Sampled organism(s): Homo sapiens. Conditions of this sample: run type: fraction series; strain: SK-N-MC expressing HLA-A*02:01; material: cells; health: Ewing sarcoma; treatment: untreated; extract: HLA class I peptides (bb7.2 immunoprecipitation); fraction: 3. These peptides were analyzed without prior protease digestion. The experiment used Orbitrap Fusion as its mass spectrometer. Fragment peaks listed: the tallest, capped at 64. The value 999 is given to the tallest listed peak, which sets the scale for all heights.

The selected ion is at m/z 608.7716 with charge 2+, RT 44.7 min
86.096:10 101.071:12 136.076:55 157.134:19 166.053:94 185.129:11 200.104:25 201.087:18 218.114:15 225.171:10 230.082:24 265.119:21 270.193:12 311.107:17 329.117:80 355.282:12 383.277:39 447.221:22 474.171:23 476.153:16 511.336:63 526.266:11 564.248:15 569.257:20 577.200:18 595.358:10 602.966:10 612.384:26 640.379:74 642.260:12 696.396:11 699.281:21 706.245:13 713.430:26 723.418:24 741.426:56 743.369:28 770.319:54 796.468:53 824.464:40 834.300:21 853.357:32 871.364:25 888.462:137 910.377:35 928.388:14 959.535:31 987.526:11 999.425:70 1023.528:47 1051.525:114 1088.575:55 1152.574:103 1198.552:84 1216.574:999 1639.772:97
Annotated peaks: 218.11: y_2; 447.22: y_5; 743.37: y_9; 311.11: b_2; 474.17: b_3; 642.26: b_5; 699.28: b_6; 770.32: b_7; 871.36: b_8; 928.39: b_9; 999.43: b_10; 200.10: y_2-H2O; 201.09: y_2-NH3; 853.36: b_8-H2O; 910.38: b_9-H2O; 101.07: Q immonium; 136.08: Y immonium
Candidates: {"YM(ox)YPAGATGAQA": 0.90}
Formula: C53H77N13O18S
Precursor error: +4.6 ppm
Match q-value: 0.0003
Species: Homo sapiens
Observed mass: 1215.529 Da
Order not fixed by the main ion series: Y1-M2, P4-A5, Q11-A12